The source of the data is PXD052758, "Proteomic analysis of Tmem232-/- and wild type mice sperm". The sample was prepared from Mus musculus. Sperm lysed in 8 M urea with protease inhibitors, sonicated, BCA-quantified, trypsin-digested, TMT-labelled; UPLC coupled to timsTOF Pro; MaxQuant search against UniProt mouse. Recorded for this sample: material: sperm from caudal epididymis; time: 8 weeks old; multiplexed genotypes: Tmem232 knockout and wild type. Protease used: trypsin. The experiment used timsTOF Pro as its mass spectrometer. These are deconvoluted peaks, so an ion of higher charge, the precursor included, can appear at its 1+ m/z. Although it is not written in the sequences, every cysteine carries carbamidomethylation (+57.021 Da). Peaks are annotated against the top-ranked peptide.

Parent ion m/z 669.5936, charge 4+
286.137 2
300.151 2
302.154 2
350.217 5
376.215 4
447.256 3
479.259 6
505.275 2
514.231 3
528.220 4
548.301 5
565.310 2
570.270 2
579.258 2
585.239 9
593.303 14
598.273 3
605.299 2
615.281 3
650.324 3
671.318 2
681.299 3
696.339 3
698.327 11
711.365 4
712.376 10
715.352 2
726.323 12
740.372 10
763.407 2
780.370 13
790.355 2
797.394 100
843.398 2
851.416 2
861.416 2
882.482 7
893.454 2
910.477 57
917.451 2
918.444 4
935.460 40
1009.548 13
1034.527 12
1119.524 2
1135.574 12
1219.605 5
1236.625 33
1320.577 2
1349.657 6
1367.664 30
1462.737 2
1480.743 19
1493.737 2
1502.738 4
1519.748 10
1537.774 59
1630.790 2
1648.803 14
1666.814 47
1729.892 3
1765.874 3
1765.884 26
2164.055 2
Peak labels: 376.215 = y(3) +TQK, 447.256 = y(4) +A, 548.301 = y(5) +T, 711.365 = y(6) +Y, 935.460 = y(8) +HS, 1034.527 = y(9) +V, 1135.574 = y(10) +T, 1236.625 = y(11) +T, 1367.664 = y(12) +M, 1480.743 = y(13) +L, 1537.774 = y(14) +G, 1666.814 = y(15) +E, 1765.884 = y(16) +V, 350.217 = b(3) +VIH, 479.259 = b(4) +E, 593.303 = b(5) +N, 740.372 = b(6) +F, 797.394 = b(7) +G, 910.477 = b(8) +I, 1009.548 = b(9) +V, 505.275 = b(9)^2, 917.451 = y(8)-H2O, 918.444 = y(8)-NH3, 1219.605 = y(11)-NH3, 1349.657 = y(12)-H2O, 1462.737 = y(13)-H2O, 1519.748 = y(14)-H2O, 1648.803 = y(15)-H2O, 780.370 = b(7)-NH3, 893.454 = b(8)-NH3, 565.310 = a(5), 712.376 = a(6), 882.482 = a(8), 286.137 = VEG internal, 302.154 = GLM internal, 528.220 = HENF internal
Interpretation: VIHENFGIVEGLMTTVHSYTATQK
Chance of being right: 99%
Modifications: none; Error: +1.0 ppm; Protein match: Glyceraldehyde-3-phosphate dehydrogenase, testis-specific (Gapdhs, Q64467); Taxon: Mus musculus; Neutral mass: 2674.345 Da; Stretches of unproven order: V1-H3, H17-S18, T22-K24